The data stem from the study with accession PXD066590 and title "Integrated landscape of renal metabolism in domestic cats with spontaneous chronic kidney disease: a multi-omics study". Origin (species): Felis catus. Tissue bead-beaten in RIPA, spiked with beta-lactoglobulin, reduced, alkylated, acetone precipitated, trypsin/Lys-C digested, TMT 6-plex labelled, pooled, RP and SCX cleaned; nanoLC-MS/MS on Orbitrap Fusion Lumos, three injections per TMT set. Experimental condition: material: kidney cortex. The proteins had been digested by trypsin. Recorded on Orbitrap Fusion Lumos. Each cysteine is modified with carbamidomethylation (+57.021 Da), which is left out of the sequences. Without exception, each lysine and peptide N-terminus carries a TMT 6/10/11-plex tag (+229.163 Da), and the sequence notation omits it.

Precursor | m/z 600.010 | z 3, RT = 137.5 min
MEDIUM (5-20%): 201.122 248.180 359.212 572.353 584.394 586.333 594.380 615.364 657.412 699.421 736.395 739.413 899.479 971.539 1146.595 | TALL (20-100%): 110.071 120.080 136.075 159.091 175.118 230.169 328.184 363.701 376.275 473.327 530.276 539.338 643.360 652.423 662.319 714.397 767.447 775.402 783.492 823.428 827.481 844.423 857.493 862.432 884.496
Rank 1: GENLAIGFDIYK
Conf.: 99%
Share of listed intensity explained: 54%; Bond coverage: 9 of 11; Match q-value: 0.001; Protein match: Calpain 5 (CAPN5, A0ABI7YAF7); Location: 423-434
Explained peaks: immonium F at 120.080 | immonium Y at 136.075 | tag ion at 230.169 | y1 at 376.275 | b3 at 530.276 | y2 at 539.338 | a4 at 615.364 | b4 at 643.360 | y3 at 652.423 | b5 at 714.397 | y4 at 767.447 | b6 at 827.481 | b7 at 884.496 | y6 at 971.539 | b9 at 1146.595